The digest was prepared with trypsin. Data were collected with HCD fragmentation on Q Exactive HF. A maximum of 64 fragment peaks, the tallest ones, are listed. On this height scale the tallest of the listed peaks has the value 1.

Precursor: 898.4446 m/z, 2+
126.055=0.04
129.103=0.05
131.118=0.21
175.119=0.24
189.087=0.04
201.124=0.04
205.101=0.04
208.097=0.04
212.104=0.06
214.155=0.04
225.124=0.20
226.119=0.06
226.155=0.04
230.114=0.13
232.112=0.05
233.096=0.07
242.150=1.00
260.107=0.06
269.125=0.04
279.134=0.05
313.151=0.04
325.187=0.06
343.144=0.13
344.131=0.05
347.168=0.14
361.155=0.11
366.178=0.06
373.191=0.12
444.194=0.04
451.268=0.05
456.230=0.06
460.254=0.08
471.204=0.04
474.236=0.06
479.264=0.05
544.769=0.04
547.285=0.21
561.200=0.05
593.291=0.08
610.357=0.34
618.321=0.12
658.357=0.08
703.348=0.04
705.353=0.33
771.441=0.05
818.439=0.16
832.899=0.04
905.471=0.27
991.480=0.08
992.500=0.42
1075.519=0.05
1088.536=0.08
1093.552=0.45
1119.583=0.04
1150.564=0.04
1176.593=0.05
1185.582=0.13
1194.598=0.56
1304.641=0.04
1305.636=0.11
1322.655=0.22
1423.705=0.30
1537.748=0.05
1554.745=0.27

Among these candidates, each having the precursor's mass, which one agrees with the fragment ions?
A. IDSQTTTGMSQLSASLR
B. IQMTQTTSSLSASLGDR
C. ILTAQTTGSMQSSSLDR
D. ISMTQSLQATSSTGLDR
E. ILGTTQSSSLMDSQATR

Candidate B, IQMTQTTSSLSASLGDR.

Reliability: almost certain
Peak labels:
175.119,y1+
189.087,TS internal
201.124,SL internal
205.101,MT-CO internal
212.104,TQ-H2O internal
214.155,a2+
225.124,b2-NH3+
230.114,TQ internal
232.112,QM-CO internal
233.096,MT internal
242.150,b2+
260.107,QM internal
343.144,QMT-H2O internal
347.168,y3+
361.155,QMT internal
373.191,b3+
456.230,b4-H2O+
460.254,y4+
474.236,b4+
547.285,y5+
618.321,y6+
703.348,b6+
705.353,y7+
818.439,y8+
832.899,y16-H2O++
905.471,y9+
992.500,y10+
1093.552,y11+
1176.593,y12-H2O+
1194.598,y12+
1304.641,y13-H2O+
1305.636,y13-NH3+
1322.655,y13+
1423.705,y14+
1554.745,y15+